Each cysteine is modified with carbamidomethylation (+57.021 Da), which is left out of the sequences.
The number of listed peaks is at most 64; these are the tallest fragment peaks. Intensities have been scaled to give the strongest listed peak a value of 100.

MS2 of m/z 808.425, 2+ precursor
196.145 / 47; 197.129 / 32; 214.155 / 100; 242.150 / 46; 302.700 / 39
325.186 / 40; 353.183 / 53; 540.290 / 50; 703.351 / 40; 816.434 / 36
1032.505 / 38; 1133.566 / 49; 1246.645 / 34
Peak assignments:
* 540.290 = y5
* 703.351 = y6
* 816.434 = y7
* 1032.505 = y9
* 1246.645 = y11
* 242.150 = b2
* 1133.566 = b11
* 353.183 = b4-NH3
* 214.155 = a2
Best match: QLGALTSELYGPNPR (very strong)
Modifications: none; Intensity explained: 74%; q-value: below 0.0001; Measured neutral mass: 1614.835 Da

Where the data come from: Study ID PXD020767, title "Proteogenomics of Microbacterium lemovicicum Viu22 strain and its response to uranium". Source species: Microbacterium sp. LEw-1055. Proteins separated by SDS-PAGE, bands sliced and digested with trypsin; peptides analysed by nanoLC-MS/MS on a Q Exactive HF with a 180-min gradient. Experimental condition: strain: Viu22. Proteolytic enzyme: trypsin. The experiment used Q Exactive HF as its mass spectrometer.